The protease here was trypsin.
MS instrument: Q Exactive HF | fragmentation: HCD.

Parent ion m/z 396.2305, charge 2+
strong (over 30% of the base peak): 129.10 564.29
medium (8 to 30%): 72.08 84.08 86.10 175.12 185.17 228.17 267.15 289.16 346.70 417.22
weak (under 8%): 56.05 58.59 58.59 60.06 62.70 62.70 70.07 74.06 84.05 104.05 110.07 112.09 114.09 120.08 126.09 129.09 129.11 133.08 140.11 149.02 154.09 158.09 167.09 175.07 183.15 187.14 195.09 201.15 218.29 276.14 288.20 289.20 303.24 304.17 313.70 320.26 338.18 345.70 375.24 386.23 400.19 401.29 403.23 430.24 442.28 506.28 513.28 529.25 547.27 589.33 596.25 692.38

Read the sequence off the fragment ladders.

Precursor m/z 396.2305 at 2+ works out to 790.446 Da neutral mass.

y ions: C-terminus first, starting mass water plus a proton (19.018):
y1 175.12: +156.10 = R
y ion 289.16: +114.04 = tentatively N, or G + G
y ion 417.22: +128.06 = Q
y ion 564.29: +147.07 = F
y ion 692.38: +128.09 = K
Remainder from the last y ion to MH+: 99.07 = V

b ions in order from the N-terminus, measured from a proton (1.007):
b2 228.17: +227.16 = possibly K + V (order not shown)
b3 375.24: +147.07 = F

Putting the steps together: VKFQ[gap 114.04]R. This is not a full sequence.

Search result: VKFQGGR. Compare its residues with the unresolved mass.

GG weighs 114.043, for the gap of 114.04.
Whole peptide: calculated 790.445 Da, measured 790.446.

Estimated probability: 98%
Identified fragments:
- 564.29: y5
- 346.70: y6^2
- 72.08: imm. V
- 84.08: imm. K-NH3
- 417.22: y4
- 228.17: b2
- 175.12: y1
- 289.16: y3
- 338.18: y6-NH3^2
- 120.08: imm. F
- 400.19: y4-NH3
- 375.24: b3
- 158.09: y1-NH3
- 112.09: imm. R-NH3
- 84.05: imm. Q-NH3
- 692.38: y6